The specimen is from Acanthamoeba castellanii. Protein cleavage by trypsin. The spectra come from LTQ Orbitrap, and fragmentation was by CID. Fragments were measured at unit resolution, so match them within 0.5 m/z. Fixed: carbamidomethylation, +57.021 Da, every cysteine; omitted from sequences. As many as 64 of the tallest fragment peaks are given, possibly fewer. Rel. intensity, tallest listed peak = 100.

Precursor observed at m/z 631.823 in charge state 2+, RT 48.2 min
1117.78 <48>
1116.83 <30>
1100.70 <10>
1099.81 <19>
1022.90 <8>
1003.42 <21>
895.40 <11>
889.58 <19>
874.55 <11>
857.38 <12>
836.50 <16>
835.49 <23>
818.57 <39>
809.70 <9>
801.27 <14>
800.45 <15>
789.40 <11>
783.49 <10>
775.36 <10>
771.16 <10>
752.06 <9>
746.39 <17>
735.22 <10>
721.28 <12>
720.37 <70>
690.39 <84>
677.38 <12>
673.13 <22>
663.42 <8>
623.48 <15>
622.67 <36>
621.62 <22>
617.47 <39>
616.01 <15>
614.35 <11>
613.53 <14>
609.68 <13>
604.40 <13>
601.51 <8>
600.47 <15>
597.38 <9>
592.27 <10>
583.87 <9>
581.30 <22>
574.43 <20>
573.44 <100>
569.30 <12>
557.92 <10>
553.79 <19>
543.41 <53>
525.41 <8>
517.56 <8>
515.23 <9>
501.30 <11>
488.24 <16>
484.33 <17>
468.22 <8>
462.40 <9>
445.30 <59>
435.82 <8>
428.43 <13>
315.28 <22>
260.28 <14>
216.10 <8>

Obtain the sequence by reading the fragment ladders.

The precursor at m/z 631.823 with charge 2+ has a neutral mass of 1261.631 Da.

y ions, from the C-terminus, starting at water plus a proton (19.018):
y2 260.28: +241.26 = a mass that would fit K/Q + L/I
y4 445.30: +185.02 = a mass that would fit A + N, or G + K/Q
y5 573.44: +128.14 = K/Q
y6 720.37: +146.93 = F
y7 835.49: +115.12 = D
End of the y ladder to MH+: 427.15 = an unresolved gap

The b series goes from the N-terminus, and its starting value is a proton (1.007):
b2 216.10: +215.09 = a mass that would fit K/Q + S, or N + T
b3 315.28: +99.18 = V
b4 428.43: +113.15 = L/I
b5 543.41: +114.98 = D
b6 690.39: +146.98 = F
b7 818.57: +128.18 = K/Q
b8 889.58: +71.01 = A
b10 1116.83: +227.25 = a mass that would fit A + R, or K/Q + V, or L/I + N
Difference between MH+ less water and the last b ion: 127.80 = K/Q

Given the precursor mass, the b ion at 889.58 and the y ion at 260.28 break bonds that are 113.79 apart: N
Given the precursor mass, the b ion at 1116.83 and the y ion at 260.28 break bonds that are 113.46 apart: L/I

That gives <215.09>VLDF(K/Q)ANL(K/Q); these steps do not settle the rest. I and L are not distinguished.

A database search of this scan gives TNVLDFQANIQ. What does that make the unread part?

TN accounts for the 215.09 gap (calc. 215.091).
Its calculated mass is 1261.630 Da, and the precursor gives 1261.631.

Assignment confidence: 0.99
Explained peaks: 216.10 (b2), 260.28 (y2), 315.28 (b3), 428.43 (b4), 445.30 (y4), 525.41 (b5-H2O), 543.41 (b5), 573.44 (y5), 574.43 (y5 iso1), 622.67 (parent-H2O^2), 690.39 (b6), 720.37 (y6), 721.28 (y6 iso1), 800.45 (b7-H2O), 818.57 (b7), 835.49 (y7), 836.50 (y7 iso1), 889.58 (b8), 1116.83 (b10)